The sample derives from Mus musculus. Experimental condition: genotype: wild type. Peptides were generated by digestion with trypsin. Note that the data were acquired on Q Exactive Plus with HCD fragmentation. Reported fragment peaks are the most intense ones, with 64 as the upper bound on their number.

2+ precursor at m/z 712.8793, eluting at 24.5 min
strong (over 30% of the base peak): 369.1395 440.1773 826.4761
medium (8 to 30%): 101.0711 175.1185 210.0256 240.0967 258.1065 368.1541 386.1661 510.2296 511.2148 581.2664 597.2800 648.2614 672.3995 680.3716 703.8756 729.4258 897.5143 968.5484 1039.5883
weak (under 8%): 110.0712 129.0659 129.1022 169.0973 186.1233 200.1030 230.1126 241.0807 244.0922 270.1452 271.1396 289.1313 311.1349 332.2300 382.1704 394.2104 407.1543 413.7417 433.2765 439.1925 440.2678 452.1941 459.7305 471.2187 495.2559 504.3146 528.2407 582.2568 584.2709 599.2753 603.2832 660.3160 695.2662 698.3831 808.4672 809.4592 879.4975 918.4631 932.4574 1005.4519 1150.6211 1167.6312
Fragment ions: y2 +K(+57.02)K 332.2300 | y3 +T 433.2765 | y4 +A 504.3146 | y6 +PA 672.3995 | y7 +G 729.4258 | y8 +P 826.4761 | y8 2+ 413.7417 | y9 +A 897.5143 | y10 +A 968.5484 | y11 +A 1039.5883 | b2 +QE 258.1065 | b3 +Q 386.1661 | b5 +AA 528.2407 | b6 +A 599.2753 | y1-H2O 129.1022 | y8-H2O 808.4672 | y8-NH3 809.4592 | y9-H2O 879.4975 | y12-NH3 1150.6211 | b2-H2O 240.0967 | b2-NH3 241.0807 | b3-H2O 368.1541 | b3-NH3 369.1395 | b4-H2O 439.1925 | b4-NH3 440.1773 | b5-H2O 510.2296 | b5-NH3 511.2148 | b6-H2O 581.2664 | b6-NH3 582.2568 | a1 101.0711 | a2 230.1126 | precursor-H2O 2+ 703.8756 | int(AP) 169.0973 | int(QA) 200.1030 | int(QAA) 271.1396 | int(PGPAA) 394.2104 | int(PGPAAT) 495.2559
Possible identities:
#1 QEQAAAPGPAATK(+57.02)K	0.75
Neutral mass: 1423.744 Da